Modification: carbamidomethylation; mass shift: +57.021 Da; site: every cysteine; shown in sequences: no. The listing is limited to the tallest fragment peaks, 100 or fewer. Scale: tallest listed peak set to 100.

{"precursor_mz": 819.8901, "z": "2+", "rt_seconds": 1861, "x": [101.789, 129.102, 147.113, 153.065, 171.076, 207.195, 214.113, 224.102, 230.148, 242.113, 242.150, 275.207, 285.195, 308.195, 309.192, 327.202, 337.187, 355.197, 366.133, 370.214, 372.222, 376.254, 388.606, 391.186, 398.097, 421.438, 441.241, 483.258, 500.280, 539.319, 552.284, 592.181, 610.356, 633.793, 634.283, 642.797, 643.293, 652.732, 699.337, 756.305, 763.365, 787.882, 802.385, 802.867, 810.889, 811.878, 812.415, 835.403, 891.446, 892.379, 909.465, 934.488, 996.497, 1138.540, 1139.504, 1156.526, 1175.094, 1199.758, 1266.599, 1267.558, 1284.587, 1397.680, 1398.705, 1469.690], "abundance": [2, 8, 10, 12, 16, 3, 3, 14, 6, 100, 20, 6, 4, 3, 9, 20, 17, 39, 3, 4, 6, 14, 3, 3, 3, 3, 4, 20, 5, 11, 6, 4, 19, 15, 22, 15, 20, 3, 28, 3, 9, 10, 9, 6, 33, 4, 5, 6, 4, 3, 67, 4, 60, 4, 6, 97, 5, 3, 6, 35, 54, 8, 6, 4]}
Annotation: 129.102 (y1-18) | 147.113 (y1) | 153.065 (b2-18) | 171.076 (b2) | 224.102 (b3-18) | 230.148 (int(TK)) | 242.113 (b3) | 242.150 (int(LQ)) | 275.207 (y2) | 327.202 (a4) | 337.187 (b4-18) | 355.197 (b4) | 376.254 (y3) | 483.258 (b5) | 539.319 (y4) | 610.356 (y5) | 633.793 (y11-18^2+) | 634.283 (y11-17^2+) | 642.797 (y11^2+) | 643.293 (y11^2+ iso1) | 699.337 (y12^2+) | 763.365 (y14^2+) | 810.889 (parent-18^2+) | 812.415 (y7) | 909.465 (y8) | 996.497 (y9) | 1139.504 (y10-17) | 1156.526 (y10) | 1267.558 (y11-17) | 1284.587 (y11) | 1397.680 (y12)
First choice: [+42.0106]-AGALQCSPSDAYTKK [secure]
Molecular formula: C69H111N19O25S; Calculated monoisotopic mass: 1637.7719 Da; Intensity explained: 84%; Stretches of unproven order: S9-D10

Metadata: Taxon: Homo sapiens. The protease here was trypsin. Fragmented by HCD.